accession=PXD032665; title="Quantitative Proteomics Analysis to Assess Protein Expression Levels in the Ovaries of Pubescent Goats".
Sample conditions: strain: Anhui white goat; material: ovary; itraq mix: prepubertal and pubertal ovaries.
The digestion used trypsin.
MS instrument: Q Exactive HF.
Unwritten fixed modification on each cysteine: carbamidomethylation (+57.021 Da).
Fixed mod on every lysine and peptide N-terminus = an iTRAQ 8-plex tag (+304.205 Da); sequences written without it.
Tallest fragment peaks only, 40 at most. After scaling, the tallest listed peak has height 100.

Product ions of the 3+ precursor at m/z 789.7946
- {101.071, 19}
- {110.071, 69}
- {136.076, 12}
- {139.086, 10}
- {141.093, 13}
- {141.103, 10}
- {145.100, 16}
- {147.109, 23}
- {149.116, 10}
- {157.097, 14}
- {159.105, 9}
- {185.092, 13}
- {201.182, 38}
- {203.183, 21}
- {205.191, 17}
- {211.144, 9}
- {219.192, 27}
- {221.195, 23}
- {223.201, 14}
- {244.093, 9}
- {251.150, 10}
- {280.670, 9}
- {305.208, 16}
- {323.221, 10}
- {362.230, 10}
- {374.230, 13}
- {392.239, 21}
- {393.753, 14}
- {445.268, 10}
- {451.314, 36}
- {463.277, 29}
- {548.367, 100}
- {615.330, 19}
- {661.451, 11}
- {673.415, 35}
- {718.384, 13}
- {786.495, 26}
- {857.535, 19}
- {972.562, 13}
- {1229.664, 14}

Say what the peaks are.
451.314 (y1), 548.367 (y2), 661.451 (y3), 392.239 (b1), 463.277 (b2), 673.415 (b4), 786.495 (b5), 857.535 (b6), 972.562 (b7), 1229.664 (b9), 445.268 (b2-H2O), 211.144 (internal PL), 244.093 (internal DQ), 251.150 (internal HL), 101.071 (imm Q), 110.071 (imm H)

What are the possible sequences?
#1 SAPLIADQEVLQHLPK | 0.99

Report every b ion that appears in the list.
b1, b2, b4, b5, b6, b7 and b9.

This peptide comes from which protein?
Neutral cholesterol ester hydrolase 1 (A0A8C2NEW9), residues 336 to 351 (other genes whose proteins hold it: 3).

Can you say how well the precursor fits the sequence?
The error is -6.9 ppm relative to the theoretical m/z of 789.8000.